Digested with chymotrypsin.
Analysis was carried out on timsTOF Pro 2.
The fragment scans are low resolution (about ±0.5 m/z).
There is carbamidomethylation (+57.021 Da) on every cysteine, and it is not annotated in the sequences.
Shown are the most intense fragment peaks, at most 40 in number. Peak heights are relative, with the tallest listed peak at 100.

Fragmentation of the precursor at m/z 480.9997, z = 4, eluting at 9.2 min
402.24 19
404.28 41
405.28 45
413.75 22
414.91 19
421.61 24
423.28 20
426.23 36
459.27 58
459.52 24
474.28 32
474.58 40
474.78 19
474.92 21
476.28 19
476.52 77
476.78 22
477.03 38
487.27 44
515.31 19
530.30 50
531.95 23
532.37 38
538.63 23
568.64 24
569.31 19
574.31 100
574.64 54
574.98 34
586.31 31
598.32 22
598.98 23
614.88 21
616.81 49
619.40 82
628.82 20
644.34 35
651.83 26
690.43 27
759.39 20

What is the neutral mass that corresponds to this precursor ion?
1919.970 Da, which is the difference m/z − 1.00728 multiplied by 4.

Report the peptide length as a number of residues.
Residue count: 17.

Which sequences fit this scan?
- SLKKEEEEEEASKVASK: 0.99

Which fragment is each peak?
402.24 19 n/a
404.28 41 y4
405.28 45 n/a
413.75 22 n/a
414.91 19 n/a
421.61 24 n/a
423.28 20 n/a
426.23 36 n/a
459.27 58 n/a
459.52 24 n/a
474.28 32 n/a
474.58 40 n/a
474.78 19 n/a
474.92 21 y9^2
476.28 19 n/a
476.52 77 p-H2O^4
476.78 22 n/a
477.03 38 n/a
487.27 44 b8^2
515.31 19 y5-NH3
530.30 50 n/a
531.95 23 n/a
532.37 38 y5
538.63 23 n/a
568.64 24 n/a
569.31 19 b5-NH3
574.31 100 n/a
574.64 54 y15^3
574.98 34 n/a
586.31 31 b5
598.32 22 n/a
598.98 23 n/a
614.88 21 n/a
616.81 49 n/a
619.40 82 y6
628.82 20 n/a
644.34 35 n/a
651.83 26 b11^2
690.43 27 y7
759.39 20 b13^2

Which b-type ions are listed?
b5, b8, b11 and b13.

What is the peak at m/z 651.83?
The signal at m/z 651.83 corresponds to b11^2, namely the first 11 residues (SLKKEEEEEEA), charge 2+.

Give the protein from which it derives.
Alpha-internexin (INA, Q16352), residues 445 to 461.